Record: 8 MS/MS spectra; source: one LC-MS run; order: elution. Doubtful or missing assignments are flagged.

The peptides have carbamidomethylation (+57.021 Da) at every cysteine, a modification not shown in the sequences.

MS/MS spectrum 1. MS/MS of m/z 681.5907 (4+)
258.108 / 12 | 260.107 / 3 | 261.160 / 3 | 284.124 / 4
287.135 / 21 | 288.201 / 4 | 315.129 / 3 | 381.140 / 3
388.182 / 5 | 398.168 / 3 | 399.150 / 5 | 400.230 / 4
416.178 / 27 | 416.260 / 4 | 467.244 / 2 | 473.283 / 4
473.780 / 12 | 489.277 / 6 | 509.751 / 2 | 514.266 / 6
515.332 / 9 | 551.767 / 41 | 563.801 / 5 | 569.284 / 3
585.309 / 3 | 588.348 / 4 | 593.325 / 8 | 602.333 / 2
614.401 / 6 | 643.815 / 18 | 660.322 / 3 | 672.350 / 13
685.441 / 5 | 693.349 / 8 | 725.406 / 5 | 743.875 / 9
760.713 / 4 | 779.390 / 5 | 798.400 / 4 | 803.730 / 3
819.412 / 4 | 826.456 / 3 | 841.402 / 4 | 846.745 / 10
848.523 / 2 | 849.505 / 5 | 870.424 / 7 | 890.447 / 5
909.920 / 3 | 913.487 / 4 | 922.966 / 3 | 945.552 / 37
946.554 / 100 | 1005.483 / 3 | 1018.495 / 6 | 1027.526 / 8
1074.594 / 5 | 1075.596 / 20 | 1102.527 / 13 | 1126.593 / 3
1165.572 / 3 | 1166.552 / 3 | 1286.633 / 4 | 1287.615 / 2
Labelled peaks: 489.277 y5, 588.348 y6 +V, 725.406 y7 +H, 826.456 y8 +T, 913.487 y9 +S, 1027.526 y10 +N, 514.266 y10 2+, 1126.593 y11 +V, 563.801 y11 2+, 1286.633 y12 +C, 643.815 y12 2+, 693.349 y13 2+ +V, 743.875 y14 2+ +T, 779.390 y15 2+ +A, 760.713 y21 3+, 803.730 y22 3+ +E, 846.745 y23 3+ +E, 870.424 y24 3+ +A, 798.400 b7, 1018.495 b9 +YG, 509.751 b9 2+, 1165.572 b10 +F, 400.230 y4-H2O, 660.322 b12-H2O 2+
Assignment: LAEEARQYGFATVCVNSTHVATAAR selected as M+1, probability 99%
Calculated mass: 2721.3293 Da | Explained intensity: 25% | Protein: Deoxyribose-phosphate aldolase (deoC, A0A7Y4IIG1) | Precursor neutral mass: 2722.334 Da (M+1 peak)

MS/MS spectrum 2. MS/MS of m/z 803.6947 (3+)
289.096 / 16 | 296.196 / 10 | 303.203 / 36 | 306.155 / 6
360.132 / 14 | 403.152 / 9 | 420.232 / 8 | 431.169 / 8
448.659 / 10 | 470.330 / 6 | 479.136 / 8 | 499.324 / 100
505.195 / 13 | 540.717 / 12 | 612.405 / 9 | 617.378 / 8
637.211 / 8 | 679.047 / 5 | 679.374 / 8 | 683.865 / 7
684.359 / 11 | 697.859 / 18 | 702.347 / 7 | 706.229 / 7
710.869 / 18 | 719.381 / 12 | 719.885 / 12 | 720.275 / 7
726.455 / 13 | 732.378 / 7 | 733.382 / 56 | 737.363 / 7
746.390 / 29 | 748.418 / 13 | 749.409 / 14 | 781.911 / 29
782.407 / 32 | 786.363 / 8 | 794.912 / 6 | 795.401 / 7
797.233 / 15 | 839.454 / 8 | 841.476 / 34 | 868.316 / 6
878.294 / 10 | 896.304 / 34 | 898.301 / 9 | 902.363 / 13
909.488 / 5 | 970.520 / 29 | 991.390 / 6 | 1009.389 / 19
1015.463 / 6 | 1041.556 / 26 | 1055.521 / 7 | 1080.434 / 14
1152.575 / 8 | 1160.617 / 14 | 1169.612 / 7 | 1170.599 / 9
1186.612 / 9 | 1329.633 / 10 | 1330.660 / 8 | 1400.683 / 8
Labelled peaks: 303.203 y3 +VGK, 499.324 y5 +PV, 612.405 y6 +I, 726.455 y7 +N, 841.476 y8 +N[Deamidated], 970.520 y9 +E, 1041.556 y10 +A, 1169.612 y11 +Q, 1329.633 y12 +C, 1400.683 y13 +A, 479.136 b4, 637.211 b6 +SA, 797.233 b7 +C, 896.304 b8 +V, 1009.389 b9 +I, 1080.434 b10 +A, 1152.575 y11-NH3, 878.294 b8-H2O, 991.390 b9-H2O, 868.316 a8, 289.096 int CQ, 296.196 int PVV, 360.132 int ACQ, 431.169 int ACQA
Assignment: CTGCSACVIACQAEN[Deamidated]NIPVVGK, probability 90%; or CTGCSACVIACQAENN[Deamidated]IPVVGK, probability 5%
The fragments leave the site open.
Calculated mass: 2408.0593 Da | Error: +1.2 ppm | Explained intensity: 48% | Precursor neutral mass: 2408.062 Da

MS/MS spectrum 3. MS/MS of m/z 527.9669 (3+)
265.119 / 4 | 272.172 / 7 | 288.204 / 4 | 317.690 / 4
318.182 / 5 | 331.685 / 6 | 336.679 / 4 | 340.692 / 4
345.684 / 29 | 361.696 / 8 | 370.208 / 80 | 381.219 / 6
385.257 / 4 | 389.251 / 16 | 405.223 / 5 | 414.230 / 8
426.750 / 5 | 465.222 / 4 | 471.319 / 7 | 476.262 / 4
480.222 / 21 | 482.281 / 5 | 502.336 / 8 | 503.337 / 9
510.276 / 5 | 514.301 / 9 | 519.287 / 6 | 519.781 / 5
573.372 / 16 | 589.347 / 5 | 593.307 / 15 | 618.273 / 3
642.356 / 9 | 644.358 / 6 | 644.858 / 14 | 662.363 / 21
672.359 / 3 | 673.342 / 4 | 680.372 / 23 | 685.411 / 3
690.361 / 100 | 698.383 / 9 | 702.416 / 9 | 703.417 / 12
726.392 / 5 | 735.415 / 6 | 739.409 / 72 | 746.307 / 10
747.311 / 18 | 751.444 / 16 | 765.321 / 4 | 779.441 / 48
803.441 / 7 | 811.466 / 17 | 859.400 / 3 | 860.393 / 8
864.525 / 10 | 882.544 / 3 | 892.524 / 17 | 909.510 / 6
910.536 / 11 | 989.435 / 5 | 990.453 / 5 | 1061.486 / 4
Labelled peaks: 480.222 y4, 593.307 y5 +L, 690.361 y6 +P, 345.684 y6 2+, 803.441 y7 +L, 680.372 b6, 340.692 b6 2+, 779.441 b7 +V, 892.524 b8 +L, 336.679 y6-H2O 2+, 662.363 b6-H2O, 331.685 b6-H2O 2+, 381.219 b7-H2O 2+, 751.444 a7, 864.525 a8
Assignment: VRPEPTVLPLSSMR, probability 90%
Calculated mass: 1580.8708 Da | Error: +5.1 ppm | Explained intensity: 40% | Protein: Acetyltransferase component of pyruvate dehydrogenase complex (pdhC, Q1D8Y6) | Precursor neutral mass: 1580.879 Da | Termini: one end was not made by the enzyme

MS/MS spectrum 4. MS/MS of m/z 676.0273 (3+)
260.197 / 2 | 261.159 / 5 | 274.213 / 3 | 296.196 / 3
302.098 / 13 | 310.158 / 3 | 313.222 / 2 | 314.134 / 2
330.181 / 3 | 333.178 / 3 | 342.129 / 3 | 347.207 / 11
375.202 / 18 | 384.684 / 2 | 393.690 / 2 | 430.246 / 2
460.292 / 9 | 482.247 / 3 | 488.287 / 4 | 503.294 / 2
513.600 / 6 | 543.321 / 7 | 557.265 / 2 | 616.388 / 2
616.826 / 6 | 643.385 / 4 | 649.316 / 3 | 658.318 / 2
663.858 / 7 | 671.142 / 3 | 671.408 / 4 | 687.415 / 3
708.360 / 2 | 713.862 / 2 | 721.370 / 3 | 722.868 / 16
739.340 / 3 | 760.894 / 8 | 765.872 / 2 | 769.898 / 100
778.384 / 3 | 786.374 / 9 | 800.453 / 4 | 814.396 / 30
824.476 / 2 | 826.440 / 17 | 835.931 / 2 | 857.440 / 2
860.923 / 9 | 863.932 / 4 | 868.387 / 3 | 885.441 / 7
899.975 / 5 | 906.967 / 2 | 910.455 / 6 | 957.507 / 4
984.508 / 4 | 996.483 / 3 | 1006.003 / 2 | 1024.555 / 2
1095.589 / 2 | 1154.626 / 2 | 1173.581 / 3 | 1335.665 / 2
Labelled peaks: 333.178 y3 +EGK, 671.408 y6 +KPL, 800.453 y7 +E, 1154.626 y8 +K[Biotin], 663.858 y10 2+ +TA, 721.370 y11 2+ +D, 769.898 y12 2+ +P, 826.440 y13 2+ +I, 899.975 y14 2+ +F, 375.202 b4, 488.287 b5 +I, 760.894 y12-H2O 2+, 347.207 a4, 460.292 a5, 261.159 int LF, 314.134 int PDT, 739.340 int PDTAK[Biotin], 868.387 int PDTAK[Biotin]E
Assignment: GGLFIPDTAK[Biotin]EKPLEGK, probability 90%
Calculated mass: 2025.0605 Da | Error: -0.2 ppm | Explained intensity: 50% | Protein: Co-chaperonin GroES (groES, Q1D2S2) | Precursor neutral mass: 2025.060 Da

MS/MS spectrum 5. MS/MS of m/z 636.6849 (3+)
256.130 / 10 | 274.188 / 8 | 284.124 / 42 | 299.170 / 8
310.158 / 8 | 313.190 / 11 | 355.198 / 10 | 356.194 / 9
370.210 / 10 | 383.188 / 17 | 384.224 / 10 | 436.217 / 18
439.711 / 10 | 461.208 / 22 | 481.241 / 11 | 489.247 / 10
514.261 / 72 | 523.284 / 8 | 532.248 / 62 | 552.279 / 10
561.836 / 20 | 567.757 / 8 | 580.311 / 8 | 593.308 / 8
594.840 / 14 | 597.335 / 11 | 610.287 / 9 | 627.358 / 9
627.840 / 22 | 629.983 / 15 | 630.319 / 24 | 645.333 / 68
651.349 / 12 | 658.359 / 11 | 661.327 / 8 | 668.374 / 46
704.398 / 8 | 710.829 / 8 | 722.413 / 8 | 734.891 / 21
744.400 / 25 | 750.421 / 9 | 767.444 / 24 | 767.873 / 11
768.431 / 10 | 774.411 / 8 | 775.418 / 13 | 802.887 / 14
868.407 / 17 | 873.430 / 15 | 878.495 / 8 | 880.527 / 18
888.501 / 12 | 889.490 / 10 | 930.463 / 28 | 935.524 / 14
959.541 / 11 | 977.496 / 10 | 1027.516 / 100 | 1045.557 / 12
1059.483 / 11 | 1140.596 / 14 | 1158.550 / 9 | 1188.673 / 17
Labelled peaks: 461.208 y4, 532.248 y5 +A, 645.333 y6 +L, 744.400 y7 +V, 873.430 y8 +E, 930.463 y9 +G, 1027.516 y10 +P, 514.261 y10 2+, 1140.596 y11 +I, 299.170 b3 +AVQ, 356.194 b4 +G, 668.374 b7 +VNV, 767.444 b8 +V, 880.527 b9 +I, 552.279 b6-NH3, 651.349 b7-NH3, 750.421 b8-NH3, 284.124 int PGE, 313.190 int VNV, 370.210 int GVNV, 384.224 int VQGV
Assignment: AVQGVNVVIPGEVLANDGR selected as M+1, probability 99%
Calculated mass: 1906.0272 Da | Explained intensity: 55% | Protein: Ig-like domain-containing protein (Q84FF3) | Precursor neutral mass: 1907.033 Da (M+1 peak)

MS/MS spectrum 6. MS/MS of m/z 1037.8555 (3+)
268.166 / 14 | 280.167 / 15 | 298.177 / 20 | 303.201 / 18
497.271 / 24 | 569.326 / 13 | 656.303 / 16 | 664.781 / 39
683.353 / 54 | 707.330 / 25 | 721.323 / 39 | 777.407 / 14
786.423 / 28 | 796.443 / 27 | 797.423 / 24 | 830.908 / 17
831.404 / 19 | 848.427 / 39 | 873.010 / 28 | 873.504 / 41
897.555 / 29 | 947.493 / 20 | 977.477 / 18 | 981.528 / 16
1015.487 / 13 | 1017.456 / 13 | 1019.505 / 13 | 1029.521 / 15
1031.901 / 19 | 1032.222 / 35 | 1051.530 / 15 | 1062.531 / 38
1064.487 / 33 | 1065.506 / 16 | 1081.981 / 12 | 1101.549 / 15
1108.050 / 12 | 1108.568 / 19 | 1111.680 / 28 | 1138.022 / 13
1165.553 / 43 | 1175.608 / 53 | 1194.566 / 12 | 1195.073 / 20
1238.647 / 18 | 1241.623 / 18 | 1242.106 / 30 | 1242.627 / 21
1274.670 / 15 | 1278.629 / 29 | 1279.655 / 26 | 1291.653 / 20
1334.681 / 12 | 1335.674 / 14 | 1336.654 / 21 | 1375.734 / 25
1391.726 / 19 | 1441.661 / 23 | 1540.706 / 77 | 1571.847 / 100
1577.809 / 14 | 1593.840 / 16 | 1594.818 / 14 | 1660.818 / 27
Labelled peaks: 303.201 y3 +VGK, 848.427 y8, 947.493 y9 +V, 1062.531 y10 +D, 1175.608 y11 +I, 1274.670 y12 +V, 1375.734 y13 +T, 1571.847 y15 +PV, 786.423 y15 2+, 1241.623 y23 2+, 777.407 b7, 1441.661 b13, 1540.706 b14 +V, 831.404 y8-NH3, 280.167 int PVT-H2O, 298.177 int PVT
Assignment: IGMTQVFNDEGNLVPVTVIDVGTCQVVGK, carrying a sodium ion in place of a proton (+21.982 Da) at an undetermined site, probability 40%
Precursor neutral mass: 3110.545 Da

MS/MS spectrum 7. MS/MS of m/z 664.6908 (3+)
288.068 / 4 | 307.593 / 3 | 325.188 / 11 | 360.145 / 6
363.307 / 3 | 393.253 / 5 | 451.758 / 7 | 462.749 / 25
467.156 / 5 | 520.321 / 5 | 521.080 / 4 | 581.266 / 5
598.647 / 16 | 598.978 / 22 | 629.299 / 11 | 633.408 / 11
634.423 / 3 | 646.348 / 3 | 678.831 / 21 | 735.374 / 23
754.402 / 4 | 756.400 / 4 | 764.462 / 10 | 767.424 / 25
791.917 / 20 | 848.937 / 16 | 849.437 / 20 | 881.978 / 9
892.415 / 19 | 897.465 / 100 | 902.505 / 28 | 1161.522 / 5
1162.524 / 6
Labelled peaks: 520.321 y4, 633.408 y5 +L, 902.505 y8 +PGD, 451.758 y8 2+, 629.299 y11 2+ +SMD[Cation:Na], 678.831 y12 2+ +V, 735.374 y13 2+ +L, 791.917 y14 2+ +L, 848.937 y15 2+ +N, 897.465 y16 2+ +P, 598.647 y16 3+, 325.188 int PNL, 598.978 y16 3+ M+1, 849.437 y15 2+ M+1
Assignment: VVPNLLVSMDPGDLFVVR with a sodium ion in place of a proton (+21.982 Da); the site is not settled, probability 90%
Protein: carbonic anhydrase (cynT, Q1D328) | Precursor neutral mass: 1991.051 Da

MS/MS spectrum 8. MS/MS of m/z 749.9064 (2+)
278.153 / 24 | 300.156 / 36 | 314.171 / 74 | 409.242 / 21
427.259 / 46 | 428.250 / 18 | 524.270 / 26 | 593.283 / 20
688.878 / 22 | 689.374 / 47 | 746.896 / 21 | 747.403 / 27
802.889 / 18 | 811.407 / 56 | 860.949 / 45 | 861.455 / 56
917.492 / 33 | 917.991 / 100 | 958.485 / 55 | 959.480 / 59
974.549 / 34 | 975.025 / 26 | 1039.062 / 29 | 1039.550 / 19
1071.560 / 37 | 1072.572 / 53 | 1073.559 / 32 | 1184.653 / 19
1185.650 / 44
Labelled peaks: 278.153 y2 +MK, 811.407 y7, 958.485 y8 +F, 1071.560 y9 +L, 1184.653 y10 +L, 314.171 b3 +EAI, 427.259 b4 +L, 409.242 b4-H2O, 959.480 y8 M+1, 1072.572 y9 M+1, 1185.650 y10 M+1
Assignment: EAILLFFAVSEMK selected as M+1, probability 90%
Calculated mass: 1496.7949 Da | Explained intensity: 45% | Precursor neutral mass: 1497.798 Da (M+1 peak)

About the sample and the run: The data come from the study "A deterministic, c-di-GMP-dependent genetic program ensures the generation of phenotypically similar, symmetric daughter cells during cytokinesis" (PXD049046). The sample was obtained from Myxococcus xanthus. Recorded for this sample: material: cells; treatment: biotin 100 µM and cephalexin 35 µg/ml; time: 4 h; medium: 1% CTT liquid medium; extract: streptavidin enrichment of biotinylated proteins, on-bead tryptic digest. For digestion, trypsin was used. MS/MS on Orbitrap Exploris 480, fragmentation by HCD.